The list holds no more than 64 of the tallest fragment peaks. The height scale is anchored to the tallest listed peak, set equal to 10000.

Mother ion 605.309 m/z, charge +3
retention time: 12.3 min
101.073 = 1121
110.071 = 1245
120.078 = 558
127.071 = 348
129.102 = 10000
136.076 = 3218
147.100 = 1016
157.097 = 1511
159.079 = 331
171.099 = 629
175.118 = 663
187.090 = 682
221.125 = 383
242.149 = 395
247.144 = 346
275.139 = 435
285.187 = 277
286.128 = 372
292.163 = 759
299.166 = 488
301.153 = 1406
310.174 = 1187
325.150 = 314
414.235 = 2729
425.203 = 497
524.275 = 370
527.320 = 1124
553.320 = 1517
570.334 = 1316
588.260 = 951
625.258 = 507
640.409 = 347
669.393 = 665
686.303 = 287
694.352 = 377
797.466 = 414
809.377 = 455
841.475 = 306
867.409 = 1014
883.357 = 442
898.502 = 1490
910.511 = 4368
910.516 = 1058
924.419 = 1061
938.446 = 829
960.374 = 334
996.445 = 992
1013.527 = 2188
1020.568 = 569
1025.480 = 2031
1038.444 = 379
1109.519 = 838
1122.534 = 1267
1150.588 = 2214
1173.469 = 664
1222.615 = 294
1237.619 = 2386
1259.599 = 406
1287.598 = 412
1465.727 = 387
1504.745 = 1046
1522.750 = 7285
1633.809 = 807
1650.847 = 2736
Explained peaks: [(301.153, "y3+"), (414.235, "y4+"), (527.320, "y5+"), (640.409, "y6+"), (841.475, "y8+"), (898.502, "y9+"), (1013.527, "y10+"), (1150.588, "y11+"), (1237.619, "y12+"), (1465.727, "y14+"), (1522.750, "y15+"), (1650.847, "y16+"), (292.163, "b2+"), (1287.598, "b12+"), (129.102, "y1-H2O+"), (1504.745, "y15-H2O+"), (1633.809, "y16-NH3+"), (275.139, "b2-NH3+"), (1259.599, "a12+"), (110.071, "immonium H"), (136.076, "immonium Y")]
Peptide candidates:
- YKGEVSHDGSNLIIN[Ammonia-loss]GK [0.75]
- something unlisted [0.25]

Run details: The digesting enzyme was trypsin.